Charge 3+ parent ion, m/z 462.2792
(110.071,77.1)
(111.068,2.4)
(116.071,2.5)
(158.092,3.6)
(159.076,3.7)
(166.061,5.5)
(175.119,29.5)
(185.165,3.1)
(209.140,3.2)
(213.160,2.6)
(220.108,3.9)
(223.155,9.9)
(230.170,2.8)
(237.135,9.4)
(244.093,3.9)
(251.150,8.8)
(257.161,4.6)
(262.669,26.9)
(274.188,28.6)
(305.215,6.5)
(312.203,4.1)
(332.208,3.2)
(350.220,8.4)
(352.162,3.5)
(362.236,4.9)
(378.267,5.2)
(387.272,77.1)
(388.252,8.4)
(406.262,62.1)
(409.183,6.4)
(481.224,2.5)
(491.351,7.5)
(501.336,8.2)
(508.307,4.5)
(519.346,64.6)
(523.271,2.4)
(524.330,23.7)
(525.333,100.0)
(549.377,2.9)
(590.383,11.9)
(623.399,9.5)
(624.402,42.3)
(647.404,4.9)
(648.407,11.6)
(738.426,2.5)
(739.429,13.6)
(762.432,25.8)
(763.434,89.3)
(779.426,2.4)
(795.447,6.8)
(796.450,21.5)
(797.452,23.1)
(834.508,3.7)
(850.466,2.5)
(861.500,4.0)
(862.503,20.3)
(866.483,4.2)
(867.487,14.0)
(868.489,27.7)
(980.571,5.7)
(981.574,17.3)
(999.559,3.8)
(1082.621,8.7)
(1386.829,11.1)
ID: [TMTpro]-TLAGDVHIVR (99%)
Modifications: a TMTpro tag on the N-terminus; Formula: C55[13C]7H106N16[15N]2O17; Species: Rattus norvegicus
Identified fragments: 110.071: H immonium, 158.092: y1-NH3, 175.119: y1, 185.165: internal IV-CO, 209.140: internal VH-CO, 213.160: internal IV, 223.155: internal HI-CO, 237.135: internal VH, 244.093: internal AGD, 251.150: internal HI, 257.161: y2-NH3, 262.669: y4^2, 274.188: y2, 305.215: cleaved tag, 312.203: y5^2, 350.220: internal VHI, 352.162: internal DVH, 378.267: a1, 387.272: y3, 406.262: b1, 409.183: internal GDVH, 491.351: a2, 501.336: b2-H2O, 519.346: b2, 524.330: y4, 590.383: b3, 623.399: y5, 647.404: b4, 738.426: y6, 762.432: b5, 795.447: y7, 861.500: b6, 866.483: y8

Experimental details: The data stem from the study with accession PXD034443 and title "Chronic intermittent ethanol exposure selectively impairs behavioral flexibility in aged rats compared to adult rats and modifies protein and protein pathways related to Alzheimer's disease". Material from Rattus norvegicus was analysed. Experimental condition: material: hippocampus; time: young adult (8 weeks old at start); tmt mix: ethanol gavage and water gavage rats; fraction: 1. The proteins underwent trypsin digestion. Spectra from Q Exactive HF.